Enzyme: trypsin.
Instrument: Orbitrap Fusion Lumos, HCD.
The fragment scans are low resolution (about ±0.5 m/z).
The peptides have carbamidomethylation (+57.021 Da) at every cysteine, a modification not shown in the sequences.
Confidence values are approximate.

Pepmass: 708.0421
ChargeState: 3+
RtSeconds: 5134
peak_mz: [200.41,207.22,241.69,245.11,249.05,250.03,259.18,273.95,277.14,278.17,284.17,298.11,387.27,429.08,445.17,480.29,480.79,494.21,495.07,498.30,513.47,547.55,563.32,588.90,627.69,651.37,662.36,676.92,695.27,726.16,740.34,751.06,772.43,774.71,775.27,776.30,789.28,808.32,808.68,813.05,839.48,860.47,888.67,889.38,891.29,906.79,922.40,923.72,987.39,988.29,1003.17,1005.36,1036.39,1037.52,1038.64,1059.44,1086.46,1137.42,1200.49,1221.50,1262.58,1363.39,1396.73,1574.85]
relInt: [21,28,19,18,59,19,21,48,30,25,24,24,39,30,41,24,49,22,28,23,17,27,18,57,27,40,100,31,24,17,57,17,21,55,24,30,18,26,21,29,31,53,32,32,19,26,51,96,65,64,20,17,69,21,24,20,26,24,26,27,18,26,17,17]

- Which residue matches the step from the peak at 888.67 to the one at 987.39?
  A gap of 98.72 fits valine (V), residue mass 99.07.

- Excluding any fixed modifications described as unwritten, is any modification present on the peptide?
  No modifications to list.

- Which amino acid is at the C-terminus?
  R, arginine.

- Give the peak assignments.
  y2 at 273.95, y3 at 387.27, y4 at 547.55, y5 at 662.36, y6 at 775.27, y7 at 922.40, y8 at 1036.39, y15++ at 923.72, b2 at 277.14, b7 at 888.67, b7++ at 445.17, b8 at 987.39, b8++ at 494.21, b9 at 1086.46, b10 at 1200.49, b2-H2O at 259.18, a2 at 249.05, y8 13C at 1037.52

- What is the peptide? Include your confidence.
  1. FEVLRENVVNFIDCLVR | 99%

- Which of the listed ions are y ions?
  y2, y3, y4, y5, y6, y7, y8 and y15.

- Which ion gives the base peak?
  The m/z 662.36 peak is y5, meaning the last 5 residues (DCLVR), charge 1+.

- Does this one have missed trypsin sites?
  1 found, after R5.

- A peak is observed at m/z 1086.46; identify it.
  At m/z 1086.46 the ion is b9, which denotes the first 9 residues (FEVLRENVV), charge 1+.